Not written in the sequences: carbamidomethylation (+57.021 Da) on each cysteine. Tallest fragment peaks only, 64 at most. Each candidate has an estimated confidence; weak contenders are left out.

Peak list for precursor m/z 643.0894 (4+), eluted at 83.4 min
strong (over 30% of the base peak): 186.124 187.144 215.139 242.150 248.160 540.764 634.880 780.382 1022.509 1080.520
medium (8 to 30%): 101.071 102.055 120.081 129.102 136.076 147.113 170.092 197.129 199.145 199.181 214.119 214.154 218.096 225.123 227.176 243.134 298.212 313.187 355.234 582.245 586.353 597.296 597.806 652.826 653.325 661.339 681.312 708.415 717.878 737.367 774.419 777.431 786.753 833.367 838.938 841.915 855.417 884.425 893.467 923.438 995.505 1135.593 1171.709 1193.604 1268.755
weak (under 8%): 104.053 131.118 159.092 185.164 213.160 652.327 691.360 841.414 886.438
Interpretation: NMGAHAVVLELLQIPYEKAEDTK 99%
PTMs: none
Calculated mass: 2568.3258 Da
Precursor error: +1.1 ppm
Bonds covered: 12 of 22
From protein: Inositol 1,4,5-trisphosphate-gated calcium channel ITPR1 (ITPR1, Q14643)
Taxon: Homo sapiens
Order taken from the database: N1-A6, P15-E17, K18-D21
Interpreted peaks: 101.071 Q immonium, 102.055 E immonium, 104.053 M immonium, 129.102 y1-H2O, 136.076 Y immonium, 147.113 y1, 218.096 a2, 248.160 y2, 355.234 int(LLQ), 540.764 y9 2+, 582.245 b6, 652.327 y11-H2O 2+, 652.826 y11-NH3 2+, 653.325 y11-NH3 2+ M+1, 661.339 y11 2+, 681.312 b7, 691.360 y6, 717.878 y12 2+, 774.419 y13 2+, 780.382 b8, 838.938 y14 2+, 893.467 b9, 1022.509 b10, 1080.520 y9, 1135.593 b11, 1193.604 y10

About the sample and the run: Derived from Homo sapiens. The sample: extract: whole proteome; method: triplex SILAC (light/medium/heavy), basic reversed-phase fractionation, Q Exactive; silac mix: light DMSO, medium lenalidomide 1 uM, heavy lenalidomide 10 uM; fraction: 03. Proteolysis: trypsin. Frag. method: HCD.